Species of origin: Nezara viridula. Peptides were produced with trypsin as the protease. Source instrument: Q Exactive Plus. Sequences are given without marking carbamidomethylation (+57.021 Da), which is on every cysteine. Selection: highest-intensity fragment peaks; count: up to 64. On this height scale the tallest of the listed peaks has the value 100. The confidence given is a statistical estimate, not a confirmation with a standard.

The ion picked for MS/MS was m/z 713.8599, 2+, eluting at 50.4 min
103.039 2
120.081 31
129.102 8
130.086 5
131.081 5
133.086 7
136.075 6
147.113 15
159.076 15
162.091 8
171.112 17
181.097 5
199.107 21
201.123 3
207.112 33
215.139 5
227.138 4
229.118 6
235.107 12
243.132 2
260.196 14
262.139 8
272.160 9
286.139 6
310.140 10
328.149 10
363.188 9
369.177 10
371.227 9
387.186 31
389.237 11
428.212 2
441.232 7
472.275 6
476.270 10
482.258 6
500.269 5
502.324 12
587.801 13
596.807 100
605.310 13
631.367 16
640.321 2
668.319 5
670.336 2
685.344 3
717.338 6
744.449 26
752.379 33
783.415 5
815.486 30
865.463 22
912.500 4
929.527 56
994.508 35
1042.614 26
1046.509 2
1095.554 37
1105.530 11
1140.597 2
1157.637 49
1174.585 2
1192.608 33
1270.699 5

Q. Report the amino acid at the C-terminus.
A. Lysine (K).

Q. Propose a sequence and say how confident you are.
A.
* FSPTELFELTDK [99%]

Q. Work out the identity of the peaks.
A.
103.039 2 unassigned
120.081 31 Imm-F
129.102 8 y1-H2O+
130.086 5 y1-NH3+
131.081 5 unassigned
133.086 7 unassigned
136.075 6 unassigned
147.113 15 y1+
159.076 15 unassigned
162.091 8 unassigned
171.112 17 internal PT-CO
181.097 5 internal PT-H2O
199.107 21 internal PT
201.123 3 unassigned
207.112 33 a2+
215.139 5 internal LT
227.138 4 unassigned
229.118 6 unassigned
235.107 12 b2+
243.132 2 internal EL
260.196 14 unassigned
262.139 8 y2+
272.160 9 unassigned
286.139 6 internal SPT
310.140 10 internal PTE-H2O
328.149 10 internal PTE
363.188 9 y3+
369.177 10 unassigned
371.227 9 unassigned
387.186 31 unassigned
389.237 11 unassigned
428.212 2 unassigned
441.232 7 internal PTEL
472.275 6 unassigned
476.270 10 y4+
482.258 6 unassigned
500.269 5 unassigned
502.324 12 unassigned
587.801 13 y10-H2O++
596.807 100 y10++
605.310 13 y5+
631.367 16 unassigned
640.321 2 y11++
668.319 5 unassigned
670.336 2 unassigned
685.344 3 unassigned
717.338 6 unassigned
744.449 26 unassigned
752.379 33 y6+
783.415 5 unassigned
815.486 30 unassigned
865.463 22 y7+
912.500 4 unassigned
929.527 56 unassigned
994.508 35 y8+
1042.614 26 unassigned
1046.509 2 b9-H2O+
1095.554 37 y9+
1105.530 11 unassigned
1140.597 2 unassigned
1157.637 49 unassigned
1174.585 2 y10-H2O+
1192.608 33 y10+
1270.699 5 unassigned